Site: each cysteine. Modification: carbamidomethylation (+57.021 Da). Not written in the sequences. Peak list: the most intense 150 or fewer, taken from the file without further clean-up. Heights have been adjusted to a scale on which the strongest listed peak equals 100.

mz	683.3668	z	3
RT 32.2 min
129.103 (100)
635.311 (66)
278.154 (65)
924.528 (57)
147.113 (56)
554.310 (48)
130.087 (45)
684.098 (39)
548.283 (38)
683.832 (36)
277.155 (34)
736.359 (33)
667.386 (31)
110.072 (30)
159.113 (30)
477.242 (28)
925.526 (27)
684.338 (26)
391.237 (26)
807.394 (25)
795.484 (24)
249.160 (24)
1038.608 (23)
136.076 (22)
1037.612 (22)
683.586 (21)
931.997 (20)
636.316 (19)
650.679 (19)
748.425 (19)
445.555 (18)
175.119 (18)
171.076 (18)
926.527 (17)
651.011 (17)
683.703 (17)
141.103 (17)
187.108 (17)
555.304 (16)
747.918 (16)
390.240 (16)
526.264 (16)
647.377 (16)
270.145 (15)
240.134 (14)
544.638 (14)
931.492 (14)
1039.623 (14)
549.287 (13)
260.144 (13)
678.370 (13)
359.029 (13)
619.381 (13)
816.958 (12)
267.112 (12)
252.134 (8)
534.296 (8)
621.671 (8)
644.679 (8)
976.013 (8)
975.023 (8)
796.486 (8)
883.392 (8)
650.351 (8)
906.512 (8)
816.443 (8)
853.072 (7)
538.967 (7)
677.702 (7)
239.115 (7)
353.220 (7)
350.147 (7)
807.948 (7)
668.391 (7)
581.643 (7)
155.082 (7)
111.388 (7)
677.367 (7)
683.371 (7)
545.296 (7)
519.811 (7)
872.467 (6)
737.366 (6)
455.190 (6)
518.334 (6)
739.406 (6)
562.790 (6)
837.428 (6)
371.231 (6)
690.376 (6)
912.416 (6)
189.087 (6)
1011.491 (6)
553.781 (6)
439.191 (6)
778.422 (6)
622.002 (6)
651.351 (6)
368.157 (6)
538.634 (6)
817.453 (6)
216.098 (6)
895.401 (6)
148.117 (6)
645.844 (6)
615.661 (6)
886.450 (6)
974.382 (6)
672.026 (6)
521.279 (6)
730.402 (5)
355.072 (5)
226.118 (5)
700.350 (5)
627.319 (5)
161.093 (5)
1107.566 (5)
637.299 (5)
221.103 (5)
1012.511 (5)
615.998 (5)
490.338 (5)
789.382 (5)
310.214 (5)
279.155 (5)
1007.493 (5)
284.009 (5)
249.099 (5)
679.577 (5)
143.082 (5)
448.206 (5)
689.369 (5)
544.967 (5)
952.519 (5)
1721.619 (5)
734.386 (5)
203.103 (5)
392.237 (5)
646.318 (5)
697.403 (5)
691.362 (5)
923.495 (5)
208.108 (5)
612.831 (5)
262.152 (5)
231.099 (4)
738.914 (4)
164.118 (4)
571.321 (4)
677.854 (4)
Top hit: VSTEHTNNKIEKIYIMK [almost certain]
Modified residues: none | Chemical formula: C90H150N24O28S | Calculated mass: 2047.0772 Da | Error: +0.7 ppm | Intensity explained: 48% | Source protein: Tumor necrosis factor receptor superfamily member 8 (TNFRSF8, P28908) | Position in protein: 505-521 | Protein's organism: Homo sapiens | Order not shown by the fragments: T3-E4
Peak identities: y1-H2O at 129.103, y2 at 278.154, y7 at 924.528, y1 at 147.113, y4 at 554.310, y1-NH3 at 130.087, y5 at 667.386, immonium H at 110.072, a2 at 159.113, y7 13C at 925.526, y3 at 391.237, y6 at 795.484, y8 13C at 1038.608, immonium Y at 136.076, y8 at 1037.612, y15++ 13C at 931.997, y12++ 13C at 748.425, y7 13C2 at 926.527, b2 at 187.108, y12++ at 747.918, internal IYI at 390.240, b3-H2O at 270.145, y15++ at 931.492, y2-H2O at 260.144, internal EKIY at 534.296, y16++ at 975.023, y6 13C at 796.486, b8 at 883.392, y5-NH3 at 650.351, y7-H2O at 906.512, y13++ at 816.443, parent-H2O+++ 13C at 677.702, internal KIE-H2O at 353.220, internal TEH-H2O at 350.147, y13-NH3++ at 807.948, y5 13C at 668.391, parent-H2O+++ at 677.367, parent+++ at 683.371, y14-NH3++ at 872.467, internal STEH at 455.190, internal KIYI at 518.334, y12-NH3++ at 739.406, b10++ at 562.790, internal KIE at 371.231, b9 at 1011.491, b10-H2O++ at 553.781, y5-NH3 13C at 651.351, internal TEH at 368.157, y1 13C at 148.117, internal IYIM at 521.279, b11++ at 627.319, b6-H2O at 637.299, y2 13C at 279.155, y3 13C at 392.237, y11++ at 697.403, b12++ at 691.362, y12-H2O++ at 738.914

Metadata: The sample was sourced from Homo sapiens. Digestion of the proteins employed trypsin. Frag. method: HCD.